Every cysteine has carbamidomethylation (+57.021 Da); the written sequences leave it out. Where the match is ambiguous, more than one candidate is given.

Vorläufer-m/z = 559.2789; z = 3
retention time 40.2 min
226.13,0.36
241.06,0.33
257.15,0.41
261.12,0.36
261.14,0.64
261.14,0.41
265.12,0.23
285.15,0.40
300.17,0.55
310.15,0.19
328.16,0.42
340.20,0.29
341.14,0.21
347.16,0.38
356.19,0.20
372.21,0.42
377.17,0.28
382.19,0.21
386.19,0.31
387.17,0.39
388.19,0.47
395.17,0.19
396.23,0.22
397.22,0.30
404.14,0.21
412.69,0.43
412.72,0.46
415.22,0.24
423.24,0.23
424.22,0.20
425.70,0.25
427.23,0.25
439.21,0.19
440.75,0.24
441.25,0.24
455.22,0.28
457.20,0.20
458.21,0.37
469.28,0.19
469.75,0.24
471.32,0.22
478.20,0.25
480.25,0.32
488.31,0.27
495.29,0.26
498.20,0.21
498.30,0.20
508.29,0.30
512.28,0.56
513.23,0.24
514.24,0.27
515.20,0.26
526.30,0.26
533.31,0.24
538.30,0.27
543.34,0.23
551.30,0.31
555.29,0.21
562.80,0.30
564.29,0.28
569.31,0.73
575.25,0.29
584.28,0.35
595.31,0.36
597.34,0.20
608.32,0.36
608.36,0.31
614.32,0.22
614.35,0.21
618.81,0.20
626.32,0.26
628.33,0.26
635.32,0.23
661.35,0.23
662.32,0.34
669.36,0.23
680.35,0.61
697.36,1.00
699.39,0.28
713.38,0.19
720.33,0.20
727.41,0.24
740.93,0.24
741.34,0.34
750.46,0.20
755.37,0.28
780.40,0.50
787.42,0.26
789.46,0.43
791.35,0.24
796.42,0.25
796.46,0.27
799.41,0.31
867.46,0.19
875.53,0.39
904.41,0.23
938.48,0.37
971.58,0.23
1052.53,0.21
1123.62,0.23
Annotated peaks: {"y2": 261.14, "a5": 300.17, "b5-H2O": 310.15, "b5": 328.16, "b7": 512.28, "b8-H2O": 551.30, "b8": 569.31, "b9-H2O": 608.32, "b9": 626.32, "a10": 669.36, "b10": 697.36, "y6-H2O": 720.33, "y7-H2O": 791.35, "b11": 796.42, "b12": 867.46, "b13": 938.48}
Candidate sequences:
* AGAAGALGGAVAAGQEYIE - 0.85
* anything else - 0.15
Formula: C72H114N20O26 | Calculated monoisotopic mass: 1674.8213 Da | Matched intensity: 21% | Protein: OAR protein (CCNA_00974, A0A0H3C6X0) | Location: 519-537 | Taxon: Caulobacter vibrioides | Residues the ladder does not order: A1-G5, A6-L7, G14-Y17, I18-E19

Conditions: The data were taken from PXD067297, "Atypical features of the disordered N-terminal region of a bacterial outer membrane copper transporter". Source species: Caulobacter vibrioides NA1000. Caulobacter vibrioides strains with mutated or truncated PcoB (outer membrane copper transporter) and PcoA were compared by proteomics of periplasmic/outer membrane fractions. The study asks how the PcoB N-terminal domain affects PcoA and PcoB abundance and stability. The protease used was trypsin. The measurements were made on timsTOF Pro.